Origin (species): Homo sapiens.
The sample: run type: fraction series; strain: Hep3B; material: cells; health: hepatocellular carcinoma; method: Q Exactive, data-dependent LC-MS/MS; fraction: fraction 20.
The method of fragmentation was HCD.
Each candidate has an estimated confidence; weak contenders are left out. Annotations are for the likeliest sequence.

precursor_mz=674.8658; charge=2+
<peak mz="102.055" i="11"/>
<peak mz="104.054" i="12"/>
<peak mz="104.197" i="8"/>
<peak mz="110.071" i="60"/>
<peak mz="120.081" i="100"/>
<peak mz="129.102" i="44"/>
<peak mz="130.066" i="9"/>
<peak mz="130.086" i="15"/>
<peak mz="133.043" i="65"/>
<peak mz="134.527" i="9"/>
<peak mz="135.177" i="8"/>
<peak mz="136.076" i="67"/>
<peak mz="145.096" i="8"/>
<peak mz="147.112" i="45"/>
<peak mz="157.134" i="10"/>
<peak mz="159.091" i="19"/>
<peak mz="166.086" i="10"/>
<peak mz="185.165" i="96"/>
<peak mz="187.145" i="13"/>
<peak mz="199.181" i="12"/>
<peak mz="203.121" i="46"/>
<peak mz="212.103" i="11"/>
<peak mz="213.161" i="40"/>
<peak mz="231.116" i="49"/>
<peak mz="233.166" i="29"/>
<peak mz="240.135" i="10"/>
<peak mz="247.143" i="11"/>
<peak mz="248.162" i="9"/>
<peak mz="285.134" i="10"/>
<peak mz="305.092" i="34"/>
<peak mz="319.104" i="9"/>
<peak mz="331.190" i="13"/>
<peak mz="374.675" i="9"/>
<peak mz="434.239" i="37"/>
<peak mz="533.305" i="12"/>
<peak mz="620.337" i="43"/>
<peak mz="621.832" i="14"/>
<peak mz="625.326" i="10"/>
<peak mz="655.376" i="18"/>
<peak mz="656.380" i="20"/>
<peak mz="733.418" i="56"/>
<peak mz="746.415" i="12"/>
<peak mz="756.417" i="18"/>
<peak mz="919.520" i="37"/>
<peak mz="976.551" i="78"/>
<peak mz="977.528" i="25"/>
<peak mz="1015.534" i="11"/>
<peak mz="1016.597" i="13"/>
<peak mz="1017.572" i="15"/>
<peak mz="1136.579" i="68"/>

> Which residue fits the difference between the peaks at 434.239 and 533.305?
Observed difference: 99.066. Matching residue: valine (V). Residue mass: 99.068.

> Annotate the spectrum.
147.112: y1 | 248.162: y2 | 434.239: y3 | 533.305: y4 | 620.337: y5 | 733.418: y6 | 919.520: y8 | 976.551: y9 | 1136.579: y10 | 625.326: y11++ | 213.161: b2 | 129.102: y1-H2O | 130.086: y1-NH3 | 185.165: a2 | 305.092: C(cam)GS internal | 133.043: immonium C(cam) | 159.091: immonium W

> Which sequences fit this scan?
VLC(cam)GSVLSVWTK
Conf.: 99%

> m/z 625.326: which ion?
The ion y11++ gives the peak at m/z 625.326; it corresponds to the last 11 residues (LCGSVLSVWTK), charge 2+.

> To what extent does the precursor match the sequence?
The theoretical value, m/z 674.8683, yields a relative error of -3.7 ppm.

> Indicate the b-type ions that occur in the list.
b2.

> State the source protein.
Protein strawberry notch homolog 1 (SBNO1, A3KN83), residues 1306 to 1317.